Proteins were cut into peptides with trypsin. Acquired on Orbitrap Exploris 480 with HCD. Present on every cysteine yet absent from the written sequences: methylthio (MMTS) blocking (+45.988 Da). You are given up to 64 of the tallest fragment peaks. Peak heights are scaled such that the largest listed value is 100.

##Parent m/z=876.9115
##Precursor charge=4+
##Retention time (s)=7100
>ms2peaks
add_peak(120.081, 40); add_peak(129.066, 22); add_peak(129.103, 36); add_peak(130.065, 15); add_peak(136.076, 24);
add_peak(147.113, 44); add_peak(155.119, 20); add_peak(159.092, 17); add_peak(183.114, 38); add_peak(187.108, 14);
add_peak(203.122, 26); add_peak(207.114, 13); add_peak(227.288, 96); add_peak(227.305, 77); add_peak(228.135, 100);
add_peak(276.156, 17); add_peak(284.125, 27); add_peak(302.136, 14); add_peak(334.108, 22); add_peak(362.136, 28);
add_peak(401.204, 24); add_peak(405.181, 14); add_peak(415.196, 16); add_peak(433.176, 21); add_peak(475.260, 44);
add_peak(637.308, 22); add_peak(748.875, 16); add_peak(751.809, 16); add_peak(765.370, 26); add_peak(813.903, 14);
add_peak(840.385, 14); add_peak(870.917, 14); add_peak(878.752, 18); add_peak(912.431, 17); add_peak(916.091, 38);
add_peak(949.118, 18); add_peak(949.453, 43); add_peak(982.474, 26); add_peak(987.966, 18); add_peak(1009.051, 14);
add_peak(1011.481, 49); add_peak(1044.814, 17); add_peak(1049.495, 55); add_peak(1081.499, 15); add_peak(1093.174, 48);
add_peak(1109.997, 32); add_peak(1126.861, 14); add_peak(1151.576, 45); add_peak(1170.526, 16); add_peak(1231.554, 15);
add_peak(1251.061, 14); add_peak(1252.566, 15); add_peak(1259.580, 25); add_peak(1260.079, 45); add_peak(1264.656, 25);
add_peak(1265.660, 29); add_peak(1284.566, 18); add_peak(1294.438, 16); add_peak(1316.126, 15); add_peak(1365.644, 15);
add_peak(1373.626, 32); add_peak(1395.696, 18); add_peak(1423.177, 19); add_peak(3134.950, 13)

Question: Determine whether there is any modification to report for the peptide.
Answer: None.

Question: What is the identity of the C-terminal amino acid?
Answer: K, lysine.

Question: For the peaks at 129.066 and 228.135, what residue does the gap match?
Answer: The match is valine (V): gap 99.069, residue mass 99.068.

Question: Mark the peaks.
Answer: 228.135 is b3, 1049.495 is y27(3+), 1093.174 is y28(3+), 1260.079 is y21(2+) 13C, 1151.576 is y9, 147.113 is y1, 475.260 is y7(2+), 949.453 is y24(3+) 13C, 120.081 is imm. F, 916.091 is y23(3+), 129.103 is y1-18, 1109.997 is y18(2+), 1373.626 is y23(2+), 1265.660 is y10 13C, 362.136 is ETM internal, 284.125 is DSV-18 internal, 1259.580 is y21(2+), 1264.656 is y10, 401.204 is DSVV internal, 129.066 is b2, 334.108 is MDS internal, 433.176 is VMDS internal, 1423.177 is y24(2+), 1395.696 is y11, 949.118 is y24(3+), 987.966 is y16(2+), 276.156 is y2, 748.875 is y12(2+), 415.196 is GNKD internal, 1316.126 is y22(2+), 405.181 is QEF internal, 302.136 is DSV internal, 870.917 is y14(2+), 187.108 is SV internal, 1251.061 is y21-17(2+)

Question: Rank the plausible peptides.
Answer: GAVMDSVVDLGNKDESFDETMISDLRQEFEK (almost certain, 99%)

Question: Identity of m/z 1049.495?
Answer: m/z 1049.495, ion y27(3+), the last 27 residues (DSVVDLGNKDESFDETMISDLRQEFEK), charge 3+.

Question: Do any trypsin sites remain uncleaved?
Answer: n = 2; after K13 and R26.

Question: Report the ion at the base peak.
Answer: Peak m/z 228.135 -> b3: the first 3 residues (GAV), charge 1+.

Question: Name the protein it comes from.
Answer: Ribosomal RNA processing protein 1 homolog (AXX17_At5g20560, A0A178U9N3), residues 362 to 392 (not unique: other genes encoding it, 4).